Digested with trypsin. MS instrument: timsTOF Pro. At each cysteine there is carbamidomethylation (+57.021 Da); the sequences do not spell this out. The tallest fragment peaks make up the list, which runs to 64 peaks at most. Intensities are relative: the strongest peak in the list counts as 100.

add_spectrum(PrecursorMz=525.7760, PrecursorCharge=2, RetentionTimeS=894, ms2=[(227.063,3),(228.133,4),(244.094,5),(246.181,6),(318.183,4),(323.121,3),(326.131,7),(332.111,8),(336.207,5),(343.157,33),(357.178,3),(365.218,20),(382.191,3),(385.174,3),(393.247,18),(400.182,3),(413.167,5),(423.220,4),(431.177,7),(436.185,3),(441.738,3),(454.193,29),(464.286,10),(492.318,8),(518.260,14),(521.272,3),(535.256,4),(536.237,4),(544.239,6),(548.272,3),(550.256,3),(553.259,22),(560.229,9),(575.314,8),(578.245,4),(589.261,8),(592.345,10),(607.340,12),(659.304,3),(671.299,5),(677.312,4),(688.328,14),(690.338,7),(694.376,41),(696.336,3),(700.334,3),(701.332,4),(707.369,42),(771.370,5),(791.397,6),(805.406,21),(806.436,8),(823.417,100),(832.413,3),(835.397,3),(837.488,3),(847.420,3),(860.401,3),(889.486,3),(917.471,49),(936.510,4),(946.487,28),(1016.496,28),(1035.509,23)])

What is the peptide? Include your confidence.
NIESDVFVK
Assignment confidence: 0.99

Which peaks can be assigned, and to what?
228.13 (b2) | 246.18 (y2) | 332.11 (ESD internal) | 357.18 (b3) | 393.25 (y3) | 431.18 (ESDV internal) | 492.32 (y4) | 607.34 (y5) | 694.38 (y6) | 805.41 (y7-H2O) | 823.42 (y7) | 936.51 (y8)

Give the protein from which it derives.
Protein TED1 (TED1, P40533), residues 401 to 409.

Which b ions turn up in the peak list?
b2 and b3.

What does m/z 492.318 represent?
m/z 492.318: y4, the last 4 residues (VFVK), charge 1+.